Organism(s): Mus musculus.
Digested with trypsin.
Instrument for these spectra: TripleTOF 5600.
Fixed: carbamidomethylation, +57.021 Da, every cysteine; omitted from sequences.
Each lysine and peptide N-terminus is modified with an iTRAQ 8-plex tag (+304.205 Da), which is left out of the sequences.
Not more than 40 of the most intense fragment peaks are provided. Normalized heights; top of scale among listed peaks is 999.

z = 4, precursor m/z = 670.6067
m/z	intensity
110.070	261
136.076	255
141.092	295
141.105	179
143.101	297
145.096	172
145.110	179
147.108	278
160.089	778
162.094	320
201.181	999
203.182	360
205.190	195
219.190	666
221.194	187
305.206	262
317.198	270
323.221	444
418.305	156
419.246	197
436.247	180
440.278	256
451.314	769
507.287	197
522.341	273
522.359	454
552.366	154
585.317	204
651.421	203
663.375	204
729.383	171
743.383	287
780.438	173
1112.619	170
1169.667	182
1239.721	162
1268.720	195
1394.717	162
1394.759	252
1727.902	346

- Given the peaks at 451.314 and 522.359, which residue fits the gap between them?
  The match is alanine (A): gap 71.045, residue mass 71.037.

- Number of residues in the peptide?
  Residue count: 16.

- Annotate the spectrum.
  - 317.20: y3-H2O^2+
- 451.31: y1
- 522.36: y2
- 585.32: b5^2+
- 663.38: b7^2+
- 743.38: b8^2+
- 780.44: y4
- 1112.62: b4
- 1169.67: b5
- 1268.72: b6
- 1727.90: b10

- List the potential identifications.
  KMEDGVGCLETAEEAK
Est. probability: 99%

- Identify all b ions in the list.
  b4, b5, b6, b7, b8 and b10.